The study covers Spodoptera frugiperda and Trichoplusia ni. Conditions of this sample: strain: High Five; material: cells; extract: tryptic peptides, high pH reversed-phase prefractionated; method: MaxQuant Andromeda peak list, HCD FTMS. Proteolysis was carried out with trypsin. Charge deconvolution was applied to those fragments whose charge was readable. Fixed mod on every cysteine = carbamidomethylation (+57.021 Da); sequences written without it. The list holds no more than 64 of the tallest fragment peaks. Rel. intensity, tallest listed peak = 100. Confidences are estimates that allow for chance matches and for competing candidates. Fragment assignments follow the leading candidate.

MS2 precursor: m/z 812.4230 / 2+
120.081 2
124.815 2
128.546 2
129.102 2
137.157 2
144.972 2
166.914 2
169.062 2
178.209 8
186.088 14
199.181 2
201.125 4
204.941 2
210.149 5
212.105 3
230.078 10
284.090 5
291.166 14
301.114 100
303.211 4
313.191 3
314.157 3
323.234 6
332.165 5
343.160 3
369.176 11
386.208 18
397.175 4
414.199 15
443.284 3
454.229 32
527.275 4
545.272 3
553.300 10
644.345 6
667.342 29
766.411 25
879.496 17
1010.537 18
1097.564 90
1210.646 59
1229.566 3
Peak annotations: b3 at 301.114, y10 at 1097.564, y11 at 1210.646, y4 at 454.229, y6 at 667.342, y7 at 766.411, y9 at 1010.537, y8 at 879.496, b4 at 414.199, b2 at 186.088, y3 at 291.166, int(ND) at 230.078, y5 at 553.300, b3-NH3 at 284.090, int(ISM) at 332.165, int(IS) at 201.125, b4-NH3 at 397.175, int(NDI) at 343.160, b2-NH3 at 169.062, y1-H2O at 129.102
Rank 1: ANDIISMLVNVYGSK
Conf.: 99%
Not ruled out: none found
Modified residues: none | Error: -1.4 ppm | Matched intensity: 83% | Bonds covered: 11 of 14 | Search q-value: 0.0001 | Order taken from the database: A1-N2, G13-K15